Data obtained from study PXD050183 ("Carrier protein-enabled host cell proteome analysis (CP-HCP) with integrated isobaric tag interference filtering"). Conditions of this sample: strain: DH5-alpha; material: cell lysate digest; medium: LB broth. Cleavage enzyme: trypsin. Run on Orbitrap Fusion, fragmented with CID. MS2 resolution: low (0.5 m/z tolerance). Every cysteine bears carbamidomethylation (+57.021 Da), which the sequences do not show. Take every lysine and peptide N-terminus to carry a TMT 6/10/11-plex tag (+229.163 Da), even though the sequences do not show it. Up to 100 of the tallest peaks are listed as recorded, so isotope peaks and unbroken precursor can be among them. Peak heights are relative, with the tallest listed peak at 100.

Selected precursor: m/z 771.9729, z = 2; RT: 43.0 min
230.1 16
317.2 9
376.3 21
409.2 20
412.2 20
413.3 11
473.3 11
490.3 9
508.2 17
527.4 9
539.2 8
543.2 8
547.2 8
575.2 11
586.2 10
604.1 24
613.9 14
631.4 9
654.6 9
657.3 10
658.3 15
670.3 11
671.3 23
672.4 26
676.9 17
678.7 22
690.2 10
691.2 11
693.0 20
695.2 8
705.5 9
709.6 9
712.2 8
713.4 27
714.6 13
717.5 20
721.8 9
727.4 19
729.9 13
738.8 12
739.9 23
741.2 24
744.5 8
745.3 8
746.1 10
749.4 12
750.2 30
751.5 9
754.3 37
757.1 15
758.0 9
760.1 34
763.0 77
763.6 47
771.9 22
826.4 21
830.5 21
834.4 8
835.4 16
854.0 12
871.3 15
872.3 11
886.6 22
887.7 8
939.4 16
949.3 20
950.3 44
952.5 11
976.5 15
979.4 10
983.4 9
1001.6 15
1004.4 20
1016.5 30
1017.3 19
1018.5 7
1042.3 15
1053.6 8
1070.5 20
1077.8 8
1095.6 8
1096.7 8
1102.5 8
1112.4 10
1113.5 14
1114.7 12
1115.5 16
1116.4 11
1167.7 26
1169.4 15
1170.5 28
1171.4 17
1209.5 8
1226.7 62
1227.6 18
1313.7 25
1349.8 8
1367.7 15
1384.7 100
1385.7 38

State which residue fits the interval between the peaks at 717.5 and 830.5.
Gap 113.0: leucine or isoleucine (L/I), residue mass 113.1.

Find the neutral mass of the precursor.
Using (m/z − 1.00728) × 2, the mass is 1541.931 Da.

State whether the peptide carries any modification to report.
No, nothing to report.

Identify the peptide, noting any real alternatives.
SPIGELINNK [0.99]

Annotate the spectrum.
y1 (376.3), y2 (490.3), y4 (717.5), y5 (830.5), y7 (1016.5), y9 (1226.7), y9^2 (613.9), b1 (317.2), b3 (527.4), b5 (713.4), b6 (826.4), b8 (1053.6), b9 (1167.7), y2-NH3 (473.3), y9-NH3 (1209.5), parent-H2O^2 (763.0), b5 iso1 (714.6), y9 iso1 (1227.6)

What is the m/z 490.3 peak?
The signal at m/z 490.3 is annotated y2: the last 2 residues (NK), charge 1+.

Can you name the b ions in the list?
b1, b3, b5, b6, b8 and b9.

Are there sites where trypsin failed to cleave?
No missed cleavages.